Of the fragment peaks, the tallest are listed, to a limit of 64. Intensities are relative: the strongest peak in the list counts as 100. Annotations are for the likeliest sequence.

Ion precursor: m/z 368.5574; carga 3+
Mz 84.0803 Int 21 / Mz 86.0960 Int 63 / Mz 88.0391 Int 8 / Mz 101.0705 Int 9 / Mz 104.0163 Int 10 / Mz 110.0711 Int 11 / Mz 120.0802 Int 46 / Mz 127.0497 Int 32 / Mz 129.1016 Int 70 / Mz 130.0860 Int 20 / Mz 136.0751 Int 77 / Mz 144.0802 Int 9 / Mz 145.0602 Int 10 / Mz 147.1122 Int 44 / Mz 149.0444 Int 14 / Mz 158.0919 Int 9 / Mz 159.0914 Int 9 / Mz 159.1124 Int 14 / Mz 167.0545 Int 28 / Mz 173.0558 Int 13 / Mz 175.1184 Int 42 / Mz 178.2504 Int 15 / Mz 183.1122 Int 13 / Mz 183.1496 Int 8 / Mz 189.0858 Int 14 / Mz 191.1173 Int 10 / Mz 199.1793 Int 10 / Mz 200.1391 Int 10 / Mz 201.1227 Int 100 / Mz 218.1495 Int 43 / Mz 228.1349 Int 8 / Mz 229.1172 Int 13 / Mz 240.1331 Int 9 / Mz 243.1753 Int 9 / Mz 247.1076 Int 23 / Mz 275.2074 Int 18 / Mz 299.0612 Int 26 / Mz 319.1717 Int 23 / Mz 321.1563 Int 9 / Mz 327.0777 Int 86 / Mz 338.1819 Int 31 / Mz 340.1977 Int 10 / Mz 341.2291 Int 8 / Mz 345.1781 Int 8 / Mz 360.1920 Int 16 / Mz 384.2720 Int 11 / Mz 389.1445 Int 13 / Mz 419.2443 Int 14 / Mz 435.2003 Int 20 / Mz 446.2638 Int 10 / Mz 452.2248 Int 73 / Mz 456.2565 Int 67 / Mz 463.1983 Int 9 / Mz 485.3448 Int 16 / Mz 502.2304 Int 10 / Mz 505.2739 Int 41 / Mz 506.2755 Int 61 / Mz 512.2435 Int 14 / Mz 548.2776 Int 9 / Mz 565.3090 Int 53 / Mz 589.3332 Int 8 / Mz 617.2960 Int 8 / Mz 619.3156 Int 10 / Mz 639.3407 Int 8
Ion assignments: 84.0803: Imm-K-NH3, 86.0960: Imm-L/I, 88.0391: Imm-D, 129.1016: y_1-H2O, 130.0860: y_1-NH3, 136.0751: Imm-Y, 147.1122: y_1, 243.1753: y_4²⁺, 275.2074: y_2, 341.2291: b_3, 456.2565: b_4, 485.3448: y_4, 619.3156: b_5
Best hit: RLADYPIKK [99%]
Mods: none
Chemical formula: C51H86N14O13
Intensity explained: 28%
Cleavages seen: 5 of 8
Observed mass: 1102.650 Da
Residues whose order the peaks leave open: R1-A3, P6-I7

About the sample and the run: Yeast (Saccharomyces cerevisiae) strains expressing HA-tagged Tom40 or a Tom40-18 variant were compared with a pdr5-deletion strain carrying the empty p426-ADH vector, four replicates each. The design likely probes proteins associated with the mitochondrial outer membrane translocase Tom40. Proteins were proteolysed with trypsin. The technique used to fragment the peptides was HCD.